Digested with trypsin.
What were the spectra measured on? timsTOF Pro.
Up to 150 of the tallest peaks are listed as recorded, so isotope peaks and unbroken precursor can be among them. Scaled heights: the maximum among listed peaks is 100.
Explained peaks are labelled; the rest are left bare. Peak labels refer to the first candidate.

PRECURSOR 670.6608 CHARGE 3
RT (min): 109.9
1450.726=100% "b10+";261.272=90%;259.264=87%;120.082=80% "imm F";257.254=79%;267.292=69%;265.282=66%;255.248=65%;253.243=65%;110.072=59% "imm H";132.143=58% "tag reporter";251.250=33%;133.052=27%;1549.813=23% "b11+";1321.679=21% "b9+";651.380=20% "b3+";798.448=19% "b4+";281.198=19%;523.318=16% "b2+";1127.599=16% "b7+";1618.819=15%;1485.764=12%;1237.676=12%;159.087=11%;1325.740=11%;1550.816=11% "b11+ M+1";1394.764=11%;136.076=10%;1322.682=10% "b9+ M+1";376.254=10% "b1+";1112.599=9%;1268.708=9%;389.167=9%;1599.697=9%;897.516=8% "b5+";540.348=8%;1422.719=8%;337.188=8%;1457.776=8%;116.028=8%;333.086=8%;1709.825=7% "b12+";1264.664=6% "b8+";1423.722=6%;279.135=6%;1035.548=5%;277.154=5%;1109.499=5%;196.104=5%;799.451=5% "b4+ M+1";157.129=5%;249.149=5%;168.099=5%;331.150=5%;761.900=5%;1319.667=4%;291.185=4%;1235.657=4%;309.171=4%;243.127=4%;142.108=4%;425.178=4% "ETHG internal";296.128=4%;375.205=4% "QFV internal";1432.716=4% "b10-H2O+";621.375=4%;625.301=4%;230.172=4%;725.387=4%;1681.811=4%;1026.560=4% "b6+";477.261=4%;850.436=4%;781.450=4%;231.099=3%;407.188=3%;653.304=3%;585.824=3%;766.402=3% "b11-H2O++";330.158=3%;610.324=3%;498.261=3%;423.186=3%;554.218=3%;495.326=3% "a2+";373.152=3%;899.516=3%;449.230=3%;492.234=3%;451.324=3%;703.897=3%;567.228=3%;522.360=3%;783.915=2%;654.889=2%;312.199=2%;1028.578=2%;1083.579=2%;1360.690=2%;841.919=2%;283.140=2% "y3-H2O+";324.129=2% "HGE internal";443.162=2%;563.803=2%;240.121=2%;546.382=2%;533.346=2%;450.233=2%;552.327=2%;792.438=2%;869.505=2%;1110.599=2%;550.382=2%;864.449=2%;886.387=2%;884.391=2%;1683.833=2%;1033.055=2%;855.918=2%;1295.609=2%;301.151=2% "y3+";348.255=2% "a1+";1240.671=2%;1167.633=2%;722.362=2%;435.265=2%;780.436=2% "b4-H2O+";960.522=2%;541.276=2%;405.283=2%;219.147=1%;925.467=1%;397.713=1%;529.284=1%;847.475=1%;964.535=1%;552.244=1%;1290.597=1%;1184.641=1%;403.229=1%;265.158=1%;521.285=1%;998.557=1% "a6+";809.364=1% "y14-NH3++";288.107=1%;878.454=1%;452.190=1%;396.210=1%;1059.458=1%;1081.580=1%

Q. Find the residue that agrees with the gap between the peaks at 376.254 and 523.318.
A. The peaks are 147.064 apart, matching phenylalanine (F) with residue mass 147.068.

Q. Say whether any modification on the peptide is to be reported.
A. Yep: a TMTpro tag on the N-terminus and carbamidomethylation on C12.

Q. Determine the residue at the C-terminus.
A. Residue: asparagine (N).

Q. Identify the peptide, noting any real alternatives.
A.
1. [TMTpro]-AFQFVETHGEVC[Carbamidomethyl]PAN [0.99]

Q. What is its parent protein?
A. Thioredoxin-dependent peroxide reductase, mitochondrial (Prdx3, G3H7R4), residues 219 to 233.

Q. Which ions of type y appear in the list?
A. y3.

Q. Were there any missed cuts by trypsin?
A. No missed cleavages.

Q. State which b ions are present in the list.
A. b1, b2, b3, b4, b5, b6, b7, b8, b9, b10, b11 and b12.